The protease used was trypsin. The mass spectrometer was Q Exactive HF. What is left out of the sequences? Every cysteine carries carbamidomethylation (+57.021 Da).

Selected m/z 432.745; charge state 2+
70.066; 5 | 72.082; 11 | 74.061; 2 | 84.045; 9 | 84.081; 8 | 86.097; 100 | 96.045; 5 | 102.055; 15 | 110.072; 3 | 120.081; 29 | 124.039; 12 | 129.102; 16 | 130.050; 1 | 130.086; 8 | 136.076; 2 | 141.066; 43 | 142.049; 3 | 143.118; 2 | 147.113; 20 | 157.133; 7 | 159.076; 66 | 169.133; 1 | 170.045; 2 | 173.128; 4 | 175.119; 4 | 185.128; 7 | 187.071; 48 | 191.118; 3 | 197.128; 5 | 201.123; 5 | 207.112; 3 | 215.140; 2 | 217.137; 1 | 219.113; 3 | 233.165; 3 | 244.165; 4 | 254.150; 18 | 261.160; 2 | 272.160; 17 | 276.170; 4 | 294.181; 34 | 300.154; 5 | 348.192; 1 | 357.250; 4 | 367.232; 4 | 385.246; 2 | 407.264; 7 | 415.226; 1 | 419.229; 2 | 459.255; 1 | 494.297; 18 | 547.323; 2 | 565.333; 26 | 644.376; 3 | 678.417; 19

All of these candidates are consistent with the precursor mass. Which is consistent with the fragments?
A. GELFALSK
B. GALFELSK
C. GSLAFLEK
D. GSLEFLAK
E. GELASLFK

GELASLFK, labeled E. Count of matched b and y ions: 5 for A, 1 for B, 1 for C, 1 for D and 8 for E.

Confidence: confident
Identified fragments:
E-H2O immonium 84.045
K-NH3 immonium 84.081
L/I immonium 86.097
E immonium 102.055
F immonium 120.081
y1-H2O+ 129.102
y1-NH3+ 130.086
y1+ 147.113
int. LA-CO 157.133
a2+ 159.076
int. SL-CO 173.128
int. LA 185.128
b2+ 187.071
int. SL 201.123
int. LF-CO 233.165
int. LF 261.160
a3+ 272.160
y2-H2O+ 276.170
y2+ 294.181
b3+ 300.154
int. SLF 348.192
int. LASL 385.246
y3+ 407.264
int. ASLF 419.229
y4+ 494.297
y5-H2O+ 547.323
y5+ 565.333
y6+ 678.417